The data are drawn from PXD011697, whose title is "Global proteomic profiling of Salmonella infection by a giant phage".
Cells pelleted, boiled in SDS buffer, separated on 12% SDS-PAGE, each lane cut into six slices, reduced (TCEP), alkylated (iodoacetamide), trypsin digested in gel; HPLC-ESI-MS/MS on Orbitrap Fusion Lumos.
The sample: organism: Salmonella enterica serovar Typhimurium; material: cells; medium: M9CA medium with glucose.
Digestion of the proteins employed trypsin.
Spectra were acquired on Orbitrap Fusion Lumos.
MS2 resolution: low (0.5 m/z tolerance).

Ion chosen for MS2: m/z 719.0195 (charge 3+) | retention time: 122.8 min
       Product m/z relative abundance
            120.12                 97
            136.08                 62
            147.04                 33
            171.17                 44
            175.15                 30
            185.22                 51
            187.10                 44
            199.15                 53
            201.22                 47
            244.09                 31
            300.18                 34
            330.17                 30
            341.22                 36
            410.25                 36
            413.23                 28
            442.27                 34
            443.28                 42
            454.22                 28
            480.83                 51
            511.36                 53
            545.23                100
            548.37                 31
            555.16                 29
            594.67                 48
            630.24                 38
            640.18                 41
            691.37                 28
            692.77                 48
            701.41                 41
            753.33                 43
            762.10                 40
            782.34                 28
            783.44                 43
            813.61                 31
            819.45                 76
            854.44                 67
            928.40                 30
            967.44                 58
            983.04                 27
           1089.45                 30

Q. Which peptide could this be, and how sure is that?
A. THGLHVDAEEVLTLEGFC(cam)K (confidence 0.99)

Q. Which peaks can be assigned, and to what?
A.
mz,ion
120.12,imm(F)
147.04,y(1)
454.22,y(3)
480.83,b(9) 2+
511.36,y(4)
545.23,b(10) 2+
594.67,b(11) 2+
640.18,y(5)
753.33,y(6)
854.44,y(7)
967.44,y(8)
1089.45,b(10)

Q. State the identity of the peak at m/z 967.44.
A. m/z 967.44 is y(8): the last 8 residues (LTLEGFCK), charge 1+.

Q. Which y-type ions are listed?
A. y1, y3, y4, y5, y6, y7 and y8.

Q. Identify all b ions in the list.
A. b9, b10 and b11.

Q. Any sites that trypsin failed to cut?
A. It has none.